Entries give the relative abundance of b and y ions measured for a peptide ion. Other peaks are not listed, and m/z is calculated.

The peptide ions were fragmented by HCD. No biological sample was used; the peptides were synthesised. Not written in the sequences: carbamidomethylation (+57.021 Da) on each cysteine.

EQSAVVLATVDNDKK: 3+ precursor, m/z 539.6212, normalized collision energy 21
258.11, 5 "b2"
275.21, 3 "y2"
410.21, 3 "y7^2+"
445.73, 4 "y8^2+"
502.27, 11 "y9^2+"
504.28, 1 "y4"
551.81, 53 "y10^2+"
601.34, 49 "y11^2+"
614.31, 1 "b6"
619.30, 2 "y5"
636.86, 23 "y12^2+"
680.38, 100 "y13^2+"
718.37, 2 "y6"
819.42, 3 "y7"
890.46, 3 "y8"
1003.54, 1 "y9"

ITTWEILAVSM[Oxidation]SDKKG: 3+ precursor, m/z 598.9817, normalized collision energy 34
204.13, 46 "y2"
215.14, 100 "b2"
332.23, 35 "y3"
384.68, 22 "y7^2+"
469.73, 16 "y9^2+"
526.28, 20 "y10^2+"
534.29, 19 "y5"
582.82, 27 "y11^2+"
647.34, 35 "y12^2+"
681.32, 15 "y6"
740.38, 35 "y13^2+"
768.36, 79 "y7"
790.90, 20 "y14^2+"
867.42, 59 "y8"
938.46, 76 "y9"
1051.55, 80 "y10"
1164.63, 30 "y11"
1293.67, 21 "y12"

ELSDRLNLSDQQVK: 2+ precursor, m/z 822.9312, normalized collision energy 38
147.11, 42 "y1"
243.13, 7 "b2"
246.18, 24 "y2"
374.24, 5 "y3"
471.26, 2 "b8^2+"
502.30, 7 "y4"
572.29, 3 "b10^2+"
600.84, 2 "y10^2+"
601.29, 14 "b5"
617.33, 4 "y5"
636.31, 2 "b11^2+"
704.36, 5 "y6"
714.38, 5 "b6"
817.44, 2 "y7"
828.42, 20 "b7"
931.48, 2 "y8"
941.51, 19 "b8"
1028.54, 15 "b9"
1044.57, 2 "y9"
1143.56, 100 "b10"
1271.62, 26 "b11"
1399.68, 15 "b12"
1402.73, 2 "y12"
1498.75, 2 "b13"
1515.81, 2 "y13"

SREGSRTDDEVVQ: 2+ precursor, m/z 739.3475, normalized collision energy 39
147.08, 36 "y1"
244.14, 8 "b2"
246.14, 16 "y2"
337.17, 7 "b6^2+"
373.18, 4 "b3"
387.70, 2 "b7^2+"
430.20, 4 "b4"
445.21, 50 "b8^2+"
502.72, 100 "b9^2+"
517.24, 4 "b5"
567.24, 57 "b10^2+"
616.78, 18 "b11^2+"
666.31, 9 "b12^2+"
889.41, 1 "b8"
1004.44, 1 "b9"
1105.51, 2 "y10"
1234.55, 3 "y11"

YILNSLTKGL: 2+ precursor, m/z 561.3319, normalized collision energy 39
132.10, 17 "y1"
189.12, 11 "y2"
277.15, 85 "b2"
317.22, 100 "y3"
390.24, 7 "b3"
418.27, 56 "y4"
531.35, 17 "y5"
618.38, 27 "y6"
732.43, 32 "y7"
845.51, 40 "y8"

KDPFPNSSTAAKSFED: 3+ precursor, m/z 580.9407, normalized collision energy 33
134.04, 69 "y1"
244.13, 39 "b2"
263.09, 7 "y2"
293.16, 4 "b5^2+"
341.18, 10 "b3"
350.18, 15 "b6^2+"
393.69, 12 "b7^2+"
488.25, 100 "b4"
585.30, 8 "b5"
625.28, 29 "y5"
666.33, 6 "b13^2+"
696.32, 58 "y6"
699.35, 28 "b6"
749.35, 10 "y14^2+"
767.36, 47 "y7"
786.38, 15 "b7"
868.40, 31 "y8"
873.41, 12 "b8"
955.44, 11 "y9"
1042.47, 4 "y10"
1116.53, 4 "b11"

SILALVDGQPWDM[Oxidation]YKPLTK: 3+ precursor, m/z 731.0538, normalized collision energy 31
147.11, 10 "y1"
201.12, 100 "b2"
248.16, 18 "y2"
314.21, 66 "b3"
361.24, 3 "y3"
385.24, 41 "b4"
448.75, 1 "y7^2+"
458.30, 67 "y4"
498.33, 8 "b5"
506.26, 1 "y8^2+"
586.39, 10 "y5"
597.40, 2 "b6"
599.30, 3 "y9^2+"
647.83, 89 "y10^2+"
740.37, 21 "y12^2+"
749.46, 6 "y6"
797.88, 24 "y13^2+"
847.42, 24 "y14^2+"
896.49, 12 "y7"
897.50, 4 "b9"
903.96, 13 "y15^2+"
939.48, 10 "y16^2+"
996.02, 7 "y17^2+"
1011.52, 13 "y8"
1197.60, 6 "y9"
1294.65, 60 "y10"
1295.66, 41 "b12"
1479.73, 4 "y12"
1594.76, 4 "y13"

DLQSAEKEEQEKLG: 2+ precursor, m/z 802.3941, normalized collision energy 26
189.12, 6 "y2"
229.12, 18 "b2"
317.22, 23 "y3"
357.18, 21 "b3"
444.21, 11 "b4"
446.26, 8 "y4"
515.25, 8 "b5"
574.32, 6 "y5"
579.77, 3 "b10^2+"
580.79, 1 "y10^2+"
624.31, 8 "y11^2+"
644.29, 20 "b6"
688.34, 19 "y12^2+"
703.36, 5 "y6"
708.34, 19 "b12^2+"
744.88, 17 "y13^2+"
764.88, 100 "b13^2+"
772.38, 7 "b7"
832.40, 6 "y7"
901.43, 13 "b8"
960.50, 8 "y8"
1030.47, 11 "b9"
1089.54, 9 "y9"
1158.53, 11 "b10"
1160.58, 7 "y10"
1247.61, 15 "y11"
1287.57, 22 "b11"
1415.66, 2 "b12"

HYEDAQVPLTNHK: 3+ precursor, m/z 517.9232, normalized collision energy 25
301.13, 2 "b2"
308.62, 7 "b5^2+"
355.20, 57 "y6^2+"
372.65, 14 "b6^2+"
404.74, 5 "y7^2+"
422.19, 4 "b7^2+"
499.26, 6 "y4"
545.20, 7 "b4"
612.35, 4 "y5"
616.24, 16 "b5"
709.40, 100 "y6"
744.29, 74 "b6"
808.47, 6 "y7"
843.36, 23 "b7"

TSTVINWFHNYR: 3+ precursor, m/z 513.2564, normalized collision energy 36
175.12, 18 "y1"
189.09, 37 "b2"
295.15, 18 "y4^2+"
338.18, 12 "y2"
368.68, 12 "y5^2+"
452.23, 40 "y3"
461.72, 12 "y6^2+"
518.74, 33 "y7^2+"
575.28, 29 "y8^2+"
589.28, 93 "y4"
624.82, 7 "y9^2+"
736.35, 100 "y5"
922.43, 57 "y6"
1036.47, 76 "y7"
1149.56, 36 "y8"
1248.63, 4 "y9"

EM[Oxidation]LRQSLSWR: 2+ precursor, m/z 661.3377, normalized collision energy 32
175.12, 100 "y1"
277.09, 11 "b2"
361.20, 10 "y2"
448.23, 40 "y3"
523.30, 27 "y8^2+"
561.31, 16 "y4"
596.82, 45 "y9^2+"
648.35, 41 "y5"
776.40, 51 "y6"
874.45, 12 "b7"
961.48, 26 "b8"
1147.56, 15 "b9"